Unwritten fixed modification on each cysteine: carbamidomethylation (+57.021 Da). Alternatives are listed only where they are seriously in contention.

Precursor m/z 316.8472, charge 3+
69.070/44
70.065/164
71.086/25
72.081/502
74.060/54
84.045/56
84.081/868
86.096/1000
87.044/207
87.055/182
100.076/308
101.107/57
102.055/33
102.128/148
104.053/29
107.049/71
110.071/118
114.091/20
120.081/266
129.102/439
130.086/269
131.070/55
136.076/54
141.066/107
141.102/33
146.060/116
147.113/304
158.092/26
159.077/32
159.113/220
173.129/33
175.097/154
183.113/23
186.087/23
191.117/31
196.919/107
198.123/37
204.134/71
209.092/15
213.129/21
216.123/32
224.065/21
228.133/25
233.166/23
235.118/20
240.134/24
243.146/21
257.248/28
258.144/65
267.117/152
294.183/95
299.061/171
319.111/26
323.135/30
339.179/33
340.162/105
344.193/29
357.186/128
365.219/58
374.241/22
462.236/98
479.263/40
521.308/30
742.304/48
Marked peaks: 147.113 -> y1 +K | 74.060 -> y1^2 | 294.183 -> y2 +F | 365.219 -> y3 +A | 183.113 -> y3^2 | 479.263 -> y4 +N | 240.134 -> y4^2 | 243.146 -> b2 +KN | 357.186 -> b3 +N | 129.102 -> y1-18 | 130.086 -> y1-17 | 462.236 -> y4-17 | 339.179 -> b3-18 | 340.162 -> b3-17 | 101.107 -> a1 | 84.081 -> imm(K-17) | 86.096 -> imm(L/I) | 87.055 -> imm(N) | 120.081 -> imm(F)
Proposed peptides: {"KNNLNAFK": 0.99}
Calculated monoisotopic mass: 947.5189 Da | Precursor error: +1.0 ppm | Share of listed intensity explained: 53% | Bonds covered: 6 of 7 | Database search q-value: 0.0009 | Residues whose order the peaks leave open: K1-N2

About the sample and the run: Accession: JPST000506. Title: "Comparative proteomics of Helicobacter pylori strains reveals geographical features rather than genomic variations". Conditions of this sample: organism: Helicobacter pylori. The digesting enzyme was trypsin.